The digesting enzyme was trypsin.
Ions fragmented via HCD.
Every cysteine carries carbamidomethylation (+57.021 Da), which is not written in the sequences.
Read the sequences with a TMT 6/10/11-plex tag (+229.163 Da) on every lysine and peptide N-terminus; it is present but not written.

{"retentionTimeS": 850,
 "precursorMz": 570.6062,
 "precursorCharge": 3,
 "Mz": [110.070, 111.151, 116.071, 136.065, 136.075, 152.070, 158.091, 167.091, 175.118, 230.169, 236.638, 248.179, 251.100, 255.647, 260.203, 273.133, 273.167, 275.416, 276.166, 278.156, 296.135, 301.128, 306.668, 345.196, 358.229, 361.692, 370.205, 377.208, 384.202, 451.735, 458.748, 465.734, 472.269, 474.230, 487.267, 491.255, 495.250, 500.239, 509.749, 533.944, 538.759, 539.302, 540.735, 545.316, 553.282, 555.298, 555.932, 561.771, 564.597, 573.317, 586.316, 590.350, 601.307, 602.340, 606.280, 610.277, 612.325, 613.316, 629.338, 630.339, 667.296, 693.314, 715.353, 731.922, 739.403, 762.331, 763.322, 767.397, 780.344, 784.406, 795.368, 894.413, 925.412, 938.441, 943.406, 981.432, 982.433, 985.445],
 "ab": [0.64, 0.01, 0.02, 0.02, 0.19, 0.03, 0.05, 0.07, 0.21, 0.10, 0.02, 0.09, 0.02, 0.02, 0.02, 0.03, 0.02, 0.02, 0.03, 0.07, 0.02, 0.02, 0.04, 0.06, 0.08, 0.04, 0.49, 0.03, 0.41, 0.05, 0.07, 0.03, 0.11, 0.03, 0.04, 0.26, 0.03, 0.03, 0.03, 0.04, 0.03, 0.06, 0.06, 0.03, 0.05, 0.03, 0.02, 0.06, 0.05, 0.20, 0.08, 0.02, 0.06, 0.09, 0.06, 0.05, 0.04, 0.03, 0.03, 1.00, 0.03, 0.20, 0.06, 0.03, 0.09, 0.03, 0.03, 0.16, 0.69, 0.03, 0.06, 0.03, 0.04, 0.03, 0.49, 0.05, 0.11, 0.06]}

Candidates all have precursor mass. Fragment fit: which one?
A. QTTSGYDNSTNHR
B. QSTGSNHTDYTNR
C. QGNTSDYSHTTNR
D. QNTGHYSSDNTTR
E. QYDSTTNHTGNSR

Choice D (QNTGHYSSDNTTR). b and y ions matched to peaks: 2 for A, 3 for B, 7 for C, 18 for D and 2 for E.

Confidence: 99%
Assignments: 110.070 (Imm-H), 136.075 (Imm-Y), 158.091 (y1-NH3), 175.118 (y1), 230.169 (intact tag), 251.100 (internal-YS), 273.133 (internal-HY-CO), 276.166 (y2), 296.135 (internal-TGH), 301.128 (internal-HY), 358.229 (b1), 377.208 (y3), 384.202 (b5(2+)), 465.734 (b6(2+)), 472.269 (b2), 474.230 (y4-NH3), 491.255 (y4), 500.239 (b7-H2O(2+)), 540.735 (y9(2+)), 545.316 (a3), 564.597 (parent-H2O(3+)), 573.317 (b3), 602.340 (a4), 606.280 (y5), 610.277 (b9(2+)), 612.325 (b4-H2O), 613.316 (b4-NH3), 630.339 (b4), 667.296 (b10(2+)), 693.314 (y6), 739.403 (a5), 762.331 (y7-H2O), 763.322 (y7-NH3), 767.397 (b5), 780.344 (y7), 943.406 (y8)